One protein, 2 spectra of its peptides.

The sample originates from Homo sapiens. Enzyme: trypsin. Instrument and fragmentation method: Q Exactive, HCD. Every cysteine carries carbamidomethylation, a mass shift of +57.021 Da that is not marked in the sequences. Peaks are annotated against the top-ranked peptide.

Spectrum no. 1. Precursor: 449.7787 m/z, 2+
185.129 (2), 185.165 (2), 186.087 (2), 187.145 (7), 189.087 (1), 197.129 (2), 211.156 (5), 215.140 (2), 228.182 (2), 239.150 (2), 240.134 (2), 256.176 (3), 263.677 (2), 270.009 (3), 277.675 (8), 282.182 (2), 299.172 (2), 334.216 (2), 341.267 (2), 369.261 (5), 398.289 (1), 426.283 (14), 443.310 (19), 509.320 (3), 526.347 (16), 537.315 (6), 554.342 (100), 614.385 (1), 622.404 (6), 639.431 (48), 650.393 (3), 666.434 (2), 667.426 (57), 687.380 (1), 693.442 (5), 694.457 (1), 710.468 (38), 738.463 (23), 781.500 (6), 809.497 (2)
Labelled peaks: 256.18: b2; 369.26: b3; 426.28: b4; 554.34: b5; 277.68: b5++; 667.43: b6; 334.22: b6++; 738.46: b7; 809.50: b8; 239.15: b2-NH3; 537.32: b5-NH3; 650.39: b6-NH3; 228.18: a2; 341.27: a3; 398.29: a4; 526.35: a5; 639.43: a6; 710.47: a7; 781.50: a8; 185.13: int LA; 186.09: int GQ; 299.17: int LGQ
Suggested sequence: RVLGQLAAA
Match probability: 0.99

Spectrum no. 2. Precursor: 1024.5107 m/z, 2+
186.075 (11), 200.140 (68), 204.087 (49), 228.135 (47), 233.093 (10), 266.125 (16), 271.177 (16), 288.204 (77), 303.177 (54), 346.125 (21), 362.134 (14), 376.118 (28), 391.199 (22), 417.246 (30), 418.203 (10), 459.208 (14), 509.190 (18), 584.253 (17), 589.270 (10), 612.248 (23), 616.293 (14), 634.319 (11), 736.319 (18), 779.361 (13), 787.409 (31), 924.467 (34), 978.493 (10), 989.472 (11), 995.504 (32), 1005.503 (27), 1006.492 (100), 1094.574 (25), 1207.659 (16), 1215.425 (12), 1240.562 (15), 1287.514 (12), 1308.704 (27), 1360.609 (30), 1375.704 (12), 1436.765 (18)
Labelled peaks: 303.18: y3; 418.20: y4; 787.41: y8; 924.47: y9; 995.50: y10; 1094.57: y11; 1207.66: y12; 1308.70: y13; 1436.77: y14; 376.12: b3; 612.25: b5; 233.09: a2; 584.25: a5; 266.13: int AHG
Suggested sequence: MEDVHQTLVAHGQALDAGR
Match probability: 0.90

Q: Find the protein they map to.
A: Breast cancer anti-estrogen resistance protein 1 (BCAR1, P56945).

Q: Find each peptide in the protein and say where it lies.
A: MEDVHQTLVAHGQALDAGR (548-566), RVLGQLAAA (862-870).

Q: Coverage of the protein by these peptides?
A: 28 of 870 residues; coverage 3%.